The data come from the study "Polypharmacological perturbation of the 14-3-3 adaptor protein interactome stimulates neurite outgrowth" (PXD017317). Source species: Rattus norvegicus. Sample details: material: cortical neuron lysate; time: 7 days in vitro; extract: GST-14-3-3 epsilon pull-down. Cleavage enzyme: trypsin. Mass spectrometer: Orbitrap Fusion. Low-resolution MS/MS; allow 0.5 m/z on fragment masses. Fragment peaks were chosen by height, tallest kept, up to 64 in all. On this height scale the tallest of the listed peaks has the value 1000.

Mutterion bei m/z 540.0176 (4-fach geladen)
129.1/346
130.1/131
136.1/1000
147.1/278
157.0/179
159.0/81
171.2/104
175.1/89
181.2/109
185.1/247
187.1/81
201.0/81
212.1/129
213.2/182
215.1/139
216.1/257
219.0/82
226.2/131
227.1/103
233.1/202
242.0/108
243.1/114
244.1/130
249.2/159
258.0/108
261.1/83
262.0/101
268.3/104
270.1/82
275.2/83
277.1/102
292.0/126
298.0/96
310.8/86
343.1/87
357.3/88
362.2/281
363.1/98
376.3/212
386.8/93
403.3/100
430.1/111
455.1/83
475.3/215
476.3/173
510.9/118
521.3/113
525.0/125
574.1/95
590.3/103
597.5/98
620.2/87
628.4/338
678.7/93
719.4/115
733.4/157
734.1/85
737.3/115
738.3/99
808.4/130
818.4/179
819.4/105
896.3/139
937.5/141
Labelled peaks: 147.1 y1; 275.2 y2; 362.2 y3; 475.3 y4; 590.3 y5; 737.3 y6; 808.4 y7; 937.5 y8; 343.1 b3; 129.1 y1-H2O; 719.4 y6-H2O; 212.1 b2-H2O; 136.1 immonium Y; 363.1 y3 13C
Candidate sequences: {"QTIENSQGAYQEAFDISKK": "confident"}
Modifications: none
Precursor mass error: +1.3 ppm
Bonds covered: 9 of 18
Measured neutral mass: 2156.041 Da